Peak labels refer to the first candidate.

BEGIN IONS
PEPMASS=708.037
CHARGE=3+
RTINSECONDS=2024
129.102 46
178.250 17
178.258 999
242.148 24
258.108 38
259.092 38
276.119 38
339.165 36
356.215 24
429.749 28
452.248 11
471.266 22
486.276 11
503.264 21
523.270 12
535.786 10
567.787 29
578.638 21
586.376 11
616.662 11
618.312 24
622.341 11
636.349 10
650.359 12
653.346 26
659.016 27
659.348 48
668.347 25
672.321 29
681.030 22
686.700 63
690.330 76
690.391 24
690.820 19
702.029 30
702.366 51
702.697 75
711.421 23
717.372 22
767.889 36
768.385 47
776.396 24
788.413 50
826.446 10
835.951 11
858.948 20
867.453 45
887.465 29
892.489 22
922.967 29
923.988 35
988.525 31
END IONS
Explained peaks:
258.108: y_2-H2O
259.092: y_2-NH3
276.119: y_2
356.215: b_6++
429.749: b_7++
486.276: b_4
503.264: b_8++
567.787: b_9++
618.312: b_10++
686.700: precursor-CH4SO+++
702.029: precursor-H2O+++
702.366: precursor-NH3+++
702.697: precursor-NH3+++ 13C
711.421: b_6
717.372: y_6
767.889: b_13++
768.385: b_13++ 13C
788.413: y_7
858.948: b_15-NH3++
867.453: b_15++
923.988: b_16++
988.525: y_9
Candidate: SRKNPKFM[Oxidation]ETVAEKALQE
Confidence: confident, 99%
Modified residues: oxidation on M8; Calculated mass: 2121.0888 Da; Matched intensity: 32%; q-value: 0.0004; From protein: Clusterin (CLU, P10909); Residues: 424-441; Organism: Homo sapiens; Neutral mass: 2121.089 Da; Order not shown by the fragments: S1-N4, P5-K6, K14-A15, Q17-E18

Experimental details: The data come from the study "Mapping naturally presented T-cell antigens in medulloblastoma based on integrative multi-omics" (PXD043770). Organism(s): Homo sapiens. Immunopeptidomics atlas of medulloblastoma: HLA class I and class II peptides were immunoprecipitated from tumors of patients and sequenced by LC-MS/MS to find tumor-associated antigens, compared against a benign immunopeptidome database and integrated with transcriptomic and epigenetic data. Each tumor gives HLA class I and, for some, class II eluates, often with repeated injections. Sample conditions: material: brain tumor tissue; clinical group: medulloblastoma; extract: HLA class II immunoprecipitation (Tü39 and L243). No protease step here; the peptides were measured undigested. The fragmentation method was HCD, and the measurements were made on Orbitrap Fusion Lumos.